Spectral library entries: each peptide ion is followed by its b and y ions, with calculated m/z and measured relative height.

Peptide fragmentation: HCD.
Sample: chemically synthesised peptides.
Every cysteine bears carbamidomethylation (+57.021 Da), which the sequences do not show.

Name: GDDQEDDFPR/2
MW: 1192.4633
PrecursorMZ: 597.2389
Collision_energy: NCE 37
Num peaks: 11
173.056 27 b(2)
175.119 36 y(1)
272.172 76 y(2)
288.083 19 b(3)
419.240 100 y(3)
534.267 46 y(4)
545.184 2 b(5)
649.294 55 y(5)
778.337 61 y(6)
906.395 12 y(7)
1021.422 8 y(8)

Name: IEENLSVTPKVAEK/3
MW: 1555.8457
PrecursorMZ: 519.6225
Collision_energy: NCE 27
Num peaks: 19
147.113 18 y(1)
243.134 48 b(2)
276.155 5 y(2)
336.208 4 y(6)^2+
347.193 2 y(3)
372.177 3 b(3)
386.732 5 y(7)^2+
436.266 4 y(8)^2+
479.782 13 y(9)^2+
486.219 4 b(4)
536.324 12 y(10)^2+
593.346 21 y(11)^2+
599.304 5 b(5)
657.867 100 y(12)^2+
671.409 11 y(6)
722.388 90 y(13)^2+
772.456 14 y(7)
871.525 7 y(8)
958.557 11 y(9)

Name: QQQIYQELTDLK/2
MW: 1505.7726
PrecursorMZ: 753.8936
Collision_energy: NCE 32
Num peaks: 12
147.113 68 y(1)
257.124 44 b(2)
260.197 79 y(2)
375.224 23 y(3)
385.183 23 b(3)
476.271 54 y(4)
589.356 42 y(5)
718.398 40 y(6)
846.457 19 y(7)
1009.520 100 y(8)
1122.604 34 y(9)
1250.663 30 y(10)

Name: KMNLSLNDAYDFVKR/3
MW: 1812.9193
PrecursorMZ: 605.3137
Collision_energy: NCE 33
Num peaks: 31
175.119 100 y(1)
244.138 1 b(4)^2+
260.143 4 b(2)
275.179 14 y(4)^2+
303.214 16 y(2)
332.692 12 y(5)^2+
374.186 5 b(3)
401.218 9 b(7)^2+
402.282 20 y(3)
414.224 20 y(6)^2+
449.743 12 y(7)^2+
458.731 14 b(8)^2+
487.270 16 b(4)
507.256 5 y(8)^2+
564.278 8 y(9)^2+
574.302 21 b(5)
620.820 5 y(10)^2+
664.378 81 y(5)
687.386 16 b(6)
720.878 4 y(12)^2+
777.899 5 y(13)^2+
801.429 7 b(7)
827.441 58 y(6)
843.419 7 y(14)^2+
898.478 19 y(7)
916.456 23 b(8)
987.493 9 b(9)
1013.505 10 y(8)
1127.548 8 y(9)
1240.632 3 y(10)
1327.664 3 y(11)

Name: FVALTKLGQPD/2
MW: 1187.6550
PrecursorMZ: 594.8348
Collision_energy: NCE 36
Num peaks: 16
134.045 6 y(1)
231.098 100 y(2)
247.144 76 b(2)
318.181 36 b(3)
359.156 2 y(3)
431.265 2 b(4)
528.316 18 b(10)^2+
532.313 2 b(5)
657.357 14 y(6)
660.408 2 b(6)
758.404 24 y(7)
773.492 7 b(7)
830.513 2 b(8)
871.488 11 y(8)
942.525 27 y(9)
958.572 2 b(9)

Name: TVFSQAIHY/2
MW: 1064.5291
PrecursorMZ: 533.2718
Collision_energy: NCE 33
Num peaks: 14
182.081 9 y(1)
201.123 49 b(2)
252.134 1 y(4)^2+
316.164 1 y(5)^2+
319.140 100 y(2)
348.192 3 b(3)
359.680 1 y(6)^2+
432.224 16 y(3)
433.214 6 y(7)^2+
503.261 15 y(4)
631.320 10 y(5)
718.352 32 y(6)
865.420 75 y(7)
964.489 2 y(8)

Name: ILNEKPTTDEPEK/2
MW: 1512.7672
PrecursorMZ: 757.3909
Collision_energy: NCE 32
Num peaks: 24
147.113 12 y(1)
227.175 17 b(2)
276.155 5 y(2)
341.218 18 b(3)
373.208 37 y(3)
458.717 1 y(8)^2+
470.261 12 b(4)
502.251 11 y(4)
522.764 4 y(9)^2+
598.356 3 b(5)
617.278 3 y(5)
644.307 15 y(11)^2+
695.409 1 b(6)
700.849 13 y(12)^2+
718.325 6 y(6)
819.373 4 y(7)
916.426 100 y(8)
1012.531 6 b(9)
1044.521 17 y(9)
1141.573 8 b(10)
1173.563 8 y(10)
1287.606 17 y(11)
1367.669 1 b(12)
1400.690 2 y(12)

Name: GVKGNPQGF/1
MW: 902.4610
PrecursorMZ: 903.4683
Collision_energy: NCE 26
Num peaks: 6
448.219 100 y(4)
456.257 97 b(5)
562.262 13 y(5)
619.283 11 y(6)
681.368 29 b(7)
747.378 39 y(7)

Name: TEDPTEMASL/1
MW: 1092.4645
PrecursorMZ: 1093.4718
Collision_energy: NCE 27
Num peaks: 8
231.098 12 b(2)
346.124 25 b(3)
443.177 31 b(4)
673.268 63 b(6)
748.355 62 y(7)
804.308 77 b(7)
875.345 100 b(8)
962.377 27 b(9)